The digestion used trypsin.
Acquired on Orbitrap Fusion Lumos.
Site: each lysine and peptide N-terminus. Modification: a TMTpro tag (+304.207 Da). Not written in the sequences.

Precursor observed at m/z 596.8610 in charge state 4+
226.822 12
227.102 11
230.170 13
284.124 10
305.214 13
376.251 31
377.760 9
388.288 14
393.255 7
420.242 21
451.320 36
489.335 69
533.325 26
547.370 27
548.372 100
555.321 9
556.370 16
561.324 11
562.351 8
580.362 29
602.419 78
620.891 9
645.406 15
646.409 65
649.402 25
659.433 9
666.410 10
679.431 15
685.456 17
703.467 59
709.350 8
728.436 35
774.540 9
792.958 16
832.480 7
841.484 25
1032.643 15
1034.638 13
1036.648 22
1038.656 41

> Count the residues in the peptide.
It has 14 residues.

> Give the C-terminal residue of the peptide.
Lysine (K).

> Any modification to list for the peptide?
No, nothing to report.

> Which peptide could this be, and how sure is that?
1. ALLTPEGTGEKVEK (99%)

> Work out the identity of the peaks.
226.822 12 unassigned
227.102 11 int(PE)
230.170 13 unassigned
284.124 10 int(PEG)
305.214 13 cleaved tag
376.251 31 b1
377.760 9 unassigned
388.288 14 unassigned
393.255 7 unassigned
420.242 21 unassigned
451.320 36 y1
489.335 69 b2
533.325 26 unassigned
547.370 27 unassigned
548.372 100 unassigned
555.321 9 unassigned
556.370 16 y4++
561.324 11 y10+++
562.351 8 y2-H2O
580.362 29 y2
602.419 78 b3
620.891 9 y5++
645.406 15 unassigned
646.409 65 unassigned
649.402 25 y6++
659.433 9 unassigned
666.410 10 unassigned
679.431 15 y3
685.456 17 b4-H2O
703.467 59 b4
709.350 8 unassigned
728.436 35 y8++
774.540 9 unassigned
792.958 16 y9++
832.480 7 y10-H2O++
841.484 25 y10++
1032.643 15 unassigned
1034.638 13 unassigned
1036.648 22 unassigned
1038.656 41 unassigned